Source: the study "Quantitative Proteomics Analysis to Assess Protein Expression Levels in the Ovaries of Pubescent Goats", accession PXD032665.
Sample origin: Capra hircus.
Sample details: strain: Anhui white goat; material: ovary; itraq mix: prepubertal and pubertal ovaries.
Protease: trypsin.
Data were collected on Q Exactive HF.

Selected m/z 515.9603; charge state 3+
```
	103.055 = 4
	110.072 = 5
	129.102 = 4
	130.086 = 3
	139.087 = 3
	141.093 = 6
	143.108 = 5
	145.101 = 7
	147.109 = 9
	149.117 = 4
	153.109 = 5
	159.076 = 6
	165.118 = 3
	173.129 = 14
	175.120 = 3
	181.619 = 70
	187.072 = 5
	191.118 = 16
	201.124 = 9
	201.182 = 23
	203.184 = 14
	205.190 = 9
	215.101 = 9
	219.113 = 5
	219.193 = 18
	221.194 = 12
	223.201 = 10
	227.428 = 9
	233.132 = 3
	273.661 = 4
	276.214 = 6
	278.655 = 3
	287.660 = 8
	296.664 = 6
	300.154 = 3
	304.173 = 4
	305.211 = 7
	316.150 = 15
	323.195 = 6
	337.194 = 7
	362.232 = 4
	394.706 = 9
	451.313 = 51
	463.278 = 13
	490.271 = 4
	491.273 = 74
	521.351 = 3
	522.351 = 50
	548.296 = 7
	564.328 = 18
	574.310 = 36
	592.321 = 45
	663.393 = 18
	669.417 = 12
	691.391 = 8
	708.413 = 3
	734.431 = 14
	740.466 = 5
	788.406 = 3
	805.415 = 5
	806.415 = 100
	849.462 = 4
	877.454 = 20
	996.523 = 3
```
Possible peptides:
1. (itraq8)-E(cam)TVDAFAK(itraq8) [very likely, 90%]
Mods: an iTRAQ 8-plex tag on the N-terminus, carbamidomethylation on E1 and an iTRAQ 8-plex tag on K8
Chemical formula: C55[13C]14H112N16[15N]2O21
Calculated monoisotopic mass: 1544.8660 Da
Mass error: -4.5 ppm
Explained intensity: 62%
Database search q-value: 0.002
Protein's organism: Capra hircus
Measured neutral mass: 1544.859 Da
Explained peaks: 451.313 is y1, 522.351 is y2, 669.417 is y3, 740.466 is y4, 491.273 is b1, 592.321 is b2, 691.391 is b3, 806.415 is b4, 877.454 is b5, 574.310 is b2-H2O, 788.406 is b4-H2O, 463.278 is a1, 564.328 is a2, 663.393 is a3, 849.462 is a5, 159.076 is int DA-CO, 173.129 is int TV-CO, 187.072 is int DA, 191.118 is int AF-CO, 201.124 is int TV, 215.101 is int VD, 219.113 is int AF, 316.150 is int TVD, 305.211 is whole tag